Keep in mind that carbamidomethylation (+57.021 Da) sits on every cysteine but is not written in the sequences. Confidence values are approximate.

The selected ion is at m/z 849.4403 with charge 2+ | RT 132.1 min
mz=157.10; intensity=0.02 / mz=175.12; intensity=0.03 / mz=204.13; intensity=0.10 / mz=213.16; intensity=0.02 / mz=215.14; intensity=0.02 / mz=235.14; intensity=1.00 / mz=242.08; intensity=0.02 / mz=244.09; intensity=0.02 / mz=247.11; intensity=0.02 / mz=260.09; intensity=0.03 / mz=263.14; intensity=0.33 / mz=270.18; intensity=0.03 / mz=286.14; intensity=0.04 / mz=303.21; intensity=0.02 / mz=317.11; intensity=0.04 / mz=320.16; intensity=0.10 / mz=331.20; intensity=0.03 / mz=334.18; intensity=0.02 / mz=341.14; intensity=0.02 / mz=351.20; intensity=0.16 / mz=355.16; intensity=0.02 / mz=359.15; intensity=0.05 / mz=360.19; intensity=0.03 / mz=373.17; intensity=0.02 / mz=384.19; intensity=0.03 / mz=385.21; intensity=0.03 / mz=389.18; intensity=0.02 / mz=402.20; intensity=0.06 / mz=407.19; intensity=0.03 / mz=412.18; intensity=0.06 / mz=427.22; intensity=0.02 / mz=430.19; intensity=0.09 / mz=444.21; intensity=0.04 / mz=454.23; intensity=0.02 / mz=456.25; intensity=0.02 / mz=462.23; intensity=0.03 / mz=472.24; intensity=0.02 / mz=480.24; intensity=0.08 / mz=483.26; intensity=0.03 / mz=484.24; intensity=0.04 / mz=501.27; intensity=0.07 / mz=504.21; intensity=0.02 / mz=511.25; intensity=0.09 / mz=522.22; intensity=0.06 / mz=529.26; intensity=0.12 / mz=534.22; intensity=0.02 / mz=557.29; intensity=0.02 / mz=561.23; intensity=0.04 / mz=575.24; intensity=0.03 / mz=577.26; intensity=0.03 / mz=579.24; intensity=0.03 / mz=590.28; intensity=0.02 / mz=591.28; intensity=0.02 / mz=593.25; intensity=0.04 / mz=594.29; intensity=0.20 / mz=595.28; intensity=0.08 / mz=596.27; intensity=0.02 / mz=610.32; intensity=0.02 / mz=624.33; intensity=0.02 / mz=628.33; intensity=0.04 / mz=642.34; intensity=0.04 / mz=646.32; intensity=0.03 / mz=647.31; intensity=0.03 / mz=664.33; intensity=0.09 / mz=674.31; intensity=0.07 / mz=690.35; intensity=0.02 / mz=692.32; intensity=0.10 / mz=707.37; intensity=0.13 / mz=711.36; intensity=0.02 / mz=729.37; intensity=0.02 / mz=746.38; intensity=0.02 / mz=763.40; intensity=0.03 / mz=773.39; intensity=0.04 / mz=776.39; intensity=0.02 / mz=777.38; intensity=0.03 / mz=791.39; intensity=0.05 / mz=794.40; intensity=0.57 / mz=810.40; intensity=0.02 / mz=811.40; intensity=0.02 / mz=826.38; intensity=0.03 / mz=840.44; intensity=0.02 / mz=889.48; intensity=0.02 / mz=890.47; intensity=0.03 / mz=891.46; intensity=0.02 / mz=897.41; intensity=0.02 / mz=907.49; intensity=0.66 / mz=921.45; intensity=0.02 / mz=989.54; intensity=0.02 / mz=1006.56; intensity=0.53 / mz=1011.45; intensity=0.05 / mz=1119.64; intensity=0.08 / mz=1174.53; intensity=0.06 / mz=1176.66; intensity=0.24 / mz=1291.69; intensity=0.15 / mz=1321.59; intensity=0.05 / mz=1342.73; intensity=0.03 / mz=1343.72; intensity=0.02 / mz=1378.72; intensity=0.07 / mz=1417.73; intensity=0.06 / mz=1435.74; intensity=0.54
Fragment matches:
  204.13 y_2+ +GK
  351.20 y_3+ +F
  480.24 y_4+ +E
  594.29 y_5+ +N
  707.37 y_6+ +L
  794.40 y_7+ +S
  907.49 y_8+ +I
  1006.56 y_9+ +V
  1119.64 y_10+ +L
  1176.66 y_11+ +G
  1291.69 y_12+ +D
  1378.72 y_13+ +S
  1435.74 y_14+ +G
  263.14 b_2+ +YV
  320.16 b_3+ +G
  407.19 b_4+ +S
  522.22 b_5+ +D
  579.24 b_6+ +G
  692.32 b_7+ +L
  791.39 b_8+ +V
  334.18 y_3-NH3+
  577.26 y_5-NH3+
  690.35 y_6-NH3+
  776.39 y_7-H2O+
  777.38 y_7-NH3+
  889.48 y_8-H2O+
  989.54 y_9-NH3+
  1417.73 y_14-H2O+
  389.18 b_4-H2O+
  504.21 b_5-H2O+
  561.23 b_6-H2O+
  674.31 b_7-H2O+
  773.39 b_8-H2O+
  235.14 a_2+
  664.33 a_7+
  763.40 a_8+
  840.44 prec-H2O++
  157.10 internal-VG
  213.16 internal-LV
  242.08 internal-GSD-H2O
  244.09 internal-NE
  260.09 internal-GSD
  270.18 internal-GLV
  286.14 internal-DGL
  317.11 internal-GSDG
  359.15 internal-VGSD
  373.17 internal-SDGL
  444.21 internal-SLNE
Peptide: YVGSDGLVISLNEFGK
Confidence: high, 99%
Runners-up: none
PTMs: none
Molecular formula: C77H120N18O25
Precursor error: -0.7 ppm
Share of listed intensity explained: 78%
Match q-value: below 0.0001
Organism: Aquifex aeolicus
Observed mass: 1696.866 Da
Stretches of unproven order: Y1-V2, G15-K16

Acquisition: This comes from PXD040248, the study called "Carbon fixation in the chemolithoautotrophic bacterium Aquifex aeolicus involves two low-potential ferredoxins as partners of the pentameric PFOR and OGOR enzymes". The sample analysed here came from Aquifex aeolicus. The sample: strain: VF5; material: cells; medium: SME mineral medium with thiosulfate under H2/CO2; time: late exponential phase; extract: total protein extract (5% SDS), S-Trap digestion. Protease: trypsin. MS instrument: Q Exactive | fragmentation: HCD.